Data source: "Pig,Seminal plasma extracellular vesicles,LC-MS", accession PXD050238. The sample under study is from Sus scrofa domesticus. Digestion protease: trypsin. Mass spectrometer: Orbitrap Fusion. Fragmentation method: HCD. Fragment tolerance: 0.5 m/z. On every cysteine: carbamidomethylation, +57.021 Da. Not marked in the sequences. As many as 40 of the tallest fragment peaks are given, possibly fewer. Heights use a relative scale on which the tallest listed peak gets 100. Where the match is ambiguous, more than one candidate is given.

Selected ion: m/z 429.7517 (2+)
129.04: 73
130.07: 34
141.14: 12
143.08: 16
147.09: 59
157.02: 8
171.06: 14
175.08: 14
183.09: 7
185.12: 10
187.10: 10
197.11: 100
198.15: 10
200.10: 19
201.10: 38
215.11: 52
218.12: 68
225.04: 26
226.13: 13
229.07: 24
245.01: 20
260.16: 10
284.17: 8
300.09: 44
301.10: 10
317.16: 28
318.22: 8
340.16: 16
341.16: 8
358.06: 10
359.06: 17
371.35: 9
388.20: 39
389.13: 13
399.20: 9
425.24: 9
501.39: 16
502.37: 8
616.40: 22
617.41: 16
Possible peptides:
  ELDLAVAK, almost certain, 99%
Chemical formula: C38H67N9O13 | Calculated monoisotopic mass: 857.4858 Da | Share of listed intensity explained: 52% | Observed mass: 857.489 Da | Order not shown by the fragments: E1-L2
Peak labels: 129.04 y(1)-H2O, 147.09 y(1), 200.10 y(2)-H2O, 201.10 y(2)-NH3, 215.11 a(2), 218.12 y(2), 225.04 b(2)-H2O, 317.16 y(3), 340.16 b(3)-H2O, 358.06 b(3), 388.20 y(4), 389.13 y(4) iso1, 501.39 y(5), 616.40 y(6)